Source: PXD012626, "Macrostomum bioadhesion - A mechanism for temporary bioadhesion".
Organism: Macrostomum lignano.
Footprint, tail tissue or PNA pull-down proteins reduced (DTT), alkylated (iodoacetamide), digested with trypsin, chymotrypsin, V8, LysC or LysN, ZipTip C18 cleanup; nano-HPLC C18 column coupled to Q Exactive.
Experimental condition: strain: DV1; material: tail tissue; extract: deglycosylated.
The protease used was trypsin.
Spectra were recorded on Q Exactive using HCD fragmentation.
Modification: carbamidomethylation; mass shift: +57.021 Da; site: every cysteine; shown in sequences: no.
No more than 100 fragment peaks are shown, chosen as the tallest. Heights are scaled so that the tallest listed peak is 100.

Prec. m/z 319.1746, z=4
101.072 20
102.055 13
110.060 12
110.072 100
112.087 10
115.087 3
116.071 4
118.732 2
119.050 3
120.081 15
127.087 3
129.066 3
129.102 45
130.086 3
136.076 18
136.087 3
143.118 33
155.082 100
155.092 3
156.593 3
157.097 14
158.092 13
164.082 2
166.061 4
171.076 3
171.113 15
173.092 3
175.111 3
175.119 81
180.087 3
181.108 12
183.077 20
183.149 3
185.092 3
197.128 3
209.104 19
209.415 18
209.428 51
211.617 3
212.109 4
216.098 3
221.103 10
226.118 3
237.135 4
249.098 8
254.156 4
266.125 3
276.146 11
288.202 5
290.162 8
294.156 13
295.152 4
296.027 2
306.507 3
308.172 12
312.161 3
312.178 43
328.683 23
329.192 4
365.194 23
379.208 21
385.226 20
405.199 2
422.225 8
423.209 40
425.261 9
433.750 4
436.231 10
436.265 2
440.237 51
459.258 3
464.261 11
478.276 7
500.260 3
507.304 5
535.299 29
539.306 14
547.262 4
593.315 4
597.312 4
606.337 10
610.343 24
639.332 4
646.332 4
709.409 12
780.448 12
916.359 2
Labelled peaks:
- 101.072: imm(Q)
- 102.055: a1
- 110.072: imm(H)
- 112.087: imm(R-NH3)
- 156.593: y2++
- 158.092: y1-NH3
- 173.092: a2
- 175.119: y1
- 183.077: b2-H2O
- 212.109: y3-NH3++
- 294.156: GVH internal
- 295.152: y2-NH3
- 306.507: y8+++
- 308.172: VHA internal
- 312.178: y2
- 365.194: VQH internal
- 379.208: HAVA internal
- 422.225: y3-H2O
- 423.209: y3-NH3
- 436.231: AVQH internal
- 440.237: y3
- 459.258: y8++
- 539.306: y4
- 547.262: b6-H2O
- 593.315: y5-NH3
- 610.343: y5
- 646.332: b7-H2O
- 709.409: y6
- 780.448: y7
Possible peptides:
1. EAGVHAVAVQHR: almost certain
Molecular formula: C54H88N20O16